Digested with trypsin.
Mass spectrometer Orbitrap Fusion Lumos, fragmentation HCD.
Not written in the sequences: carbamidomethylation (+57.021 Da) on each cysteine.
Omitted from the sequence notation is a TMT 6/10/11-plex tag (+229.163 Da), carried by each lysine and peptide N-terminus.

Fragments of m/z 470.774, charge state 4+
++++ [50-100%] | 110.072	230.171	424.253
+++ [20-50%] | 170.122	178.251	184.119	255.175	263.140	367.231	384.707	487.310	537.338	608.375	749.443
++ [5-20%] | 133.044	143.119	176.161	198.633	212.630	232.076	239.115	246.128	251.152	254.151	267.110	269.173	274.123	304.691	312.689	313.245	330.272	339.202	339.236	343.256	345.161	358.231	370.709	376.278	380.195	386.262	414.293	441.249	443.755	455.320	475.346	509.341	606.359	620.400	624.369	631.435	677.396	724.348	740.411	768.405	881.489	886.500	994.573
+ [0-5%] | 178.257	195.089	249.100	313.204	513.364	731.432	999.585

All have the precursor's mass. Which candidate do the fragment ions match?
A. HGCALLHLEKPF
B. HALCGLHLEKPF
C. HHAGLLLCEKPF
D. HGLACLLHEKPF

Candidate D. Matches among the b and y ions: 12 for A, 10 for B, 5 for C and 19 for D.

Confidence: 99%
Explained peaks: imm(H) at 110.072 | imm(C(cam)) at 133.044 | b1++ at 184.119 | b2++ at 212.630 | cleaved tag at 230.171 | AC internal at 232.076 | HE-CO internal at 239.115 | CL-CO internal at 246.128 | HE-H2O internal at 249.100 | LH internal at 251.152 | y2+ at 263.140 | HE internal at 267.110 | b3++ at 269.173 | CL internal at 274.123 | b4++ at 304.691 | a1+ at 339.236 | LAC internal at 345.161 | b1+ at 367.231 | LHE internal at 380.195 | b5++ at 384.707 | b2+ at 424.253 | b6++ at 441.249 | y5++ at 443.755 | KP internal at 455.320 | EK internal at 487.310 | a3+ at 509.341 | b3+ at 537.338 | HEK-H2O internal at 606.359 | b4+ at 608.375 | y3+ at 620.400 | HEK internal at 624.369 | y4-H2O+ at 731.432 | a5+ at 740.411 | y4+ at 749.443 | b5+ at 768.405 | b6+ at 881.489 | y5+ at 886.500 | b7+ at 994.573 | y6+ at 999.585